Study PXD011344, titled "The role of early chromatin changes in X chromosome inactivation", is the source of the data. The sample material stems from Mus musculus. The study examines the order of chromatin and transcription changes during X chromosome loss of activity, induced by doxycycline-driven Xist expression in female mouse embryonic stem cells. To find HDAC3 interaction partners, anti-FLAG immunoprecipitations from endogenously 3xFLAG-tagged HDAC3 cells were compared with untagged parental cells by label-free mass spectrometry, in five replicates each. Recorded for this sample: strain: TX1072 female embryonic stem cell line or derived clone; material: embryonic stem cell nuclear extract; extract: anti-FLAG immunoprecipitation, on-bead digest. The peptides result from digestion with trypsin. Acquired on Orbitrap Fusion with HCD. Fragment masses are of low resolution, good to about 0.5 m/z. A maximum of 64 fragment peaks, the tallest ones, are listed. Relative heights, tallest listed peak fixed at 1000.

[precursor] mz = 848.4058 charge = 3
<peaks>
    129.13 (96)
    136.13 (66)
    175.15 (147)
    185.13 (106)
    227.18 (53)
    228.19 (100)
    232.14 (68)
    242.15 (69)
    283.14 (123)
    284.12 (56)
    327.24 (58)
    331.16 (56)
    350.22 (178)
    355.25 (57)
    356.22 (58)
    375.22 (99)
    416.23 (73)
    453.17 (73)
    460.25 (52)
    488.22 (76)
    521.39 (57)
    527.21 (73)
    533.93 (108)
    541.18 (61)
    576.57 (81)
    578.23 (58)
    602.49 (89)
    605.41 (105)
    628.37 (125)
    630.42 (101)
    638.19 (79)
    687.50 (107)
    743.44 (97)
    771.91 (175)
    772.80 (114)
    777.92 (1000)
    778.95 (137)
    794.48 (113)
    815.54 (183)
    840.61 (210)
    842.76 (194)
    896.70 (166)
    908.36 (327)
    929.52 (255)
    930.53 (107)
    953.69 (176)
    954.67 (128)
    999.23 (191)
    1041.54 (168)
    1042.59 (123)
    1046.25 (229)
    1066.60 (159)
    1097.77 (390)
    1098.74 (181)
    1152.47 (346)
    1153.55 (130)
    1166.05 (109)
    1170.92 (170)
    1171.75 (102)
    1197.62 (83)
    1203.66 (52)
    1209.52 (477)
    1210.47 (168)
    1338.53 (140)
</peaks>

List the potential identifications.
{"VLHCNADTPEEMHHWITLLQR": "90%"}

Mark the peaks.
y1 at 175.15; a2 at 185.13; b4++ at 227.18; b3 at 350.22; y3 at 416.23; b4 at 453.17; y8++ at 533.93; y9++ at 602.49; b11++ at 605.41; y5 at 630.42; b6 at 638.19; y6 at 743.44; y19+++ at 777.92; y20+++ at 815.54; parent-H2O+++ at 842.76; y7 at 929.52; y7 iso1 at 930.53; y15++ at 953.69; y17++ at 1046.25; y8 at 1066.60; y18++ at 1097.77; y19++ at 1166.05; y9 at 1203.66; b11 at 1209.52; b11 iso1 at 1210.47

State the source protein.
Unconventional myosin-X (Myo10, F8VQB6), residues 1365 to 1385.